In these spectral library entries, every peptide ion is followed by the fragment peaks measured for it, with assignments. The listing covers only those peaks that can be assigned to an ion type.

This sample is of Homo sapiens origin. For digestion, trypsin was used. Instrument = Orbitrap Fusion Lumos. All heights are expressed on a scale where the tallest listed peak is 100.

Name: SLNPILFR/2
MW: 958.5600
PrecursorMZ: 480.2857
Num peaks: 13
120.080 44 imm F
173.128 100 a2
175.118 28 y1
183.148 16 internal-PI-CO
201.122 29 b2
211.143 11 internal-PI
322.190 8 y2
323.208 17 y5++
435.271 20 y3
548.356 14 y4
645.406 100 y5
742.427 9 y6-NH3
759.449 59 y6
Confidence: 99%